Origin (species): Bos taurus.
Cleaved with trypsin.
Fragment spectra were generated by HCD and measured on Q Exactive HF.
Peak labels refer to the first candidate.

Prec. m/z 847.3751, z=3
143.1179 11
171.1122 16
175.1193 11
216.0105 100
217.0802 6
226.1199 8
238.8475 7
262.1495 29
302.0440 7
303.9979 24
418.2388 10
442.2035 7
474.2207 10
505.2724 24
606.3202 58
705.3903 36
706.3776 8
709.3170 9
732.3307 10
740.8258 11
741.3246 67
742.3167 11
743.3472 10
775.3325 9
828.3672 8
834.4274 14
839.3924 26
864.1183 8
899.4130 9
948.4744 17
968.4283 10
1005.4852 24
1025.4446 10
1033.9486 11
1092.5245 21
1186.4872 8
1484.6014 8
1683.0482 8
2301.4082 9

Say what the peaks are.
y6+ 606.3202 | y7+ 705.3903 | y2+ 262.1495 | y10+ 1005.4852 | y5+ 505.2724 | y11+ 1092.5245 | y9+ 948.4744 | b2+ 171.1122 | y8+ 834.4274 | a2+ 143.1179 | y14++ 742.3167 | y20++ 1033.9486 | y1+ 175.1193 | y20-NH3++ 1025.4446 | b5+ 474.2207 | y4+ 418.2388 | b10-H2O+ 968.4283 | b9+ 899.4130 | b8+ 828.3672 | int. PQ 226.1199 | int. SE 217.0802

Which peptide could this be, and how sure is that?
1. AVSESPQEASAEDM[Oxidation]SGNEVTSGVSR | 0.99

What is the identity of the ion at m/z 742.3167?
The ion y14++ accounts for m/z 742.3167: the last 14 residues (EDMSGNEVTSGVSR), charge 2+.

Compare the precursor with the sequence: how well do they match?
Error in ppm: +2.1 (calculated m/z 847.3733).